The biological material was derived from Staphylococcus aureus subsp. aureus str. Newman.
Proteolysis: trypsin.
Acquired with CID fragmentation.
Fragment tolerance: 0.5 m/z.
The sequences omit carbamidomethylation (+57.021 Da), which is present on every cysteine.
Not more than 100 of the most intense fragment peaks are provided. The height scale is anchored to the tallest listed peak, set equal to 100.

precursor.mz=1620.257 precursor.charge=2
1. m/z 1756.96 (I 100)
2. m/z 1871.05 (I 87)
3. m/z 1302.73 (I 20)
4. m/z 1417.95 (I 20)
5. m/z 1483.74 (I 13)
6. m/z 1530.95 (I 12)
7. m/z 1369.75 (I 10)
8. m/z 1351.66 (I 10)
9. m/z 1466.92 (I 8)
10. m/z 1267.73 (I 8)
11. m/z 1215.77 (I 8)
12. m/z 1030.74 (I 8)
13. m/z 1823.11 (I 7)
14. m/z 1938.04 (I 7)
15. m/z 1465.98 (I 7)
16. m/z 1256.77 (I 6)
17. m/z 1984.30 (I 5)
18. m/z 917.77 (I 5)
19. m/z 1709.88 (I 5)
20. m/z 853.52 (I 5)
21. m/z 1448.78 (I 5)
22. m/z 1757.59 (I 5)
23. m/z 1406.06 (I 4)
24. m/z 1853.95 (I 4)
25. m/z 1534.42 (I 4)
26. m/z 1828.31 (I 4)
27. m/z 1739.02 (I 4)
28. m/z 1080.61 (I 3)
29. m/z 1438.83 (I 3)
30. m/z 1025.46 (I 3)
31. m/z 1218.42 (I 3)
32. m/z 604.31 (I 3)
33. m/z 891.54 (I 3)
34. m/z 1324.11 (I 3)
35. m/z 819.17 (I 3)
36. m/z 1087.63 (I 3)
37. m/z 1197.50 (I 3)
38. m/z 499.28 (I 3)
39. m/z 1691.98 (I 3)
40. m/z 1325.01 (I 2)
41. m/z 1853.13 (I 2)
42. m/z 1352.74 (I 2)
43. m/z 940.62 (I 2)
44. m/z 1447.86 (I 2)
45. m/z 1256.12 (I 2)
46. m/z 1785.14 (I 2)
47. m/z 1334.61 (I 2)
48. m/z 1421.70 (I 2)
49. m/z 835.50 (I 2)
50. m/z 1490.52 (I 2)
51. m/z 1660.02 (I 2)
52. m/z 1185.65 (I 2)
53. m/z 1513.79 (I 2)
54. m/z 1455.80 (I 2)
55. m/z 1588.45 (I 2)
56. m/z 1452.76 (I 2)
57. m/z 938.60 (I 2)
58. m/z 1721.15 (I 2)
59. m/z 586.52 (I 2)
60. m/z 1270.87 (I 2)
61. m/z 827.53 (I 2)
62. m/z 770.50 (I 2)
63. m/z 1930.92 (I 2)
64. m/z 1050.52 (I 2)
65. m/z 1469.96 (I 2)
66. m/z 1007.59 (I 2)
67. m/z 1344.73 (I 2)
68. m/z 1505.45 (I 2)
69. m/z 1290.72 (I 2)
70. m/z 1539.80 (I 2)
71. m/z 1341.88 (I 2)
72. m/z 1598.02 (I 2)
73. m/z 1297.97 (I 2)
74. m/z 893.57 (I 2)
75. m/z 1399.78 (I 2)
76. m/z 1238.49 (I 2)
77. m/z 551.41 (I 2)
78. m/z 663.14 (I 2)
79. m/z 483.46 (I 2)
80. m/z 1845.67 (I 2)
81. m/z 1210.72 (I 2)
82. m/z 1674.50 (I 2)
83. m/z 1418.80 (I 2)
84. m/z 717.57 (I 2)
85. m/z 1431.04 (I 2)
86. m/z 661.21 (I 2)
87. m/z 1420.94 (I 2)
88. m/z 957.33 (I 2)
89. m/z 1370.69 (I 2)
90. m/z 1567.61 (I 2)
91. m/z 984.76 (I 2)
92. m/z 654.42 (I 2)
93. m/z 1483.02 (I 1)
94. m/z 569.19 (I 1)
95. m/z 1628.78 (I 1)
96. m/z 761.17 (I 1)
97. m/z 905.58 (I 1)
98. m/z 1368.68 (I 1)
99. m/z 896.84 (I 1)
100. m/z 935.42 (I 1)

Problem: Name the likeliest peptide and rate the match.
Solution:
1. GDEQYIFGDCAINPELDSQGLAEIAVESAK, secure, 99%

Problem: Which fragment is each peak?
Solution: 604.31: y6; 917.77: y9; 1030.74: y10; 1087.63: y11; 1215.77: y12; 1302.73: y13; 1417.95: y14; 1530.95: y15; 1660.02: y16; 1756.96: y17; 1871.05: y18; 1984.30: y19; 1267.73: y24 2+; 1406.06: y26 2+; 1534.42: y28 2+; 853.52: b7; 1025.46: b9; 1185.65: b10; 1256.77: b11; 1369.75: b12; 1483.74: b13; 1709.88: b15; 1823.11: b16; 1938.04: b17; 586.52: y6-H2O; 1739.02: y17-H2O; 1853.13: y18-H2O; 835.50: b7-H2O; 1351.66: b12-H2O; 1466.92: b13-NH3; 1691.98: b15-H2O; 1455.80: a13; 1370.69: b12 isotope; 1418.80: y14 isotope

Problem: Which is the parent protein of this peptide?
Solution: Phosphate acetyltransferase (pta, P65862), residues 158 to 187.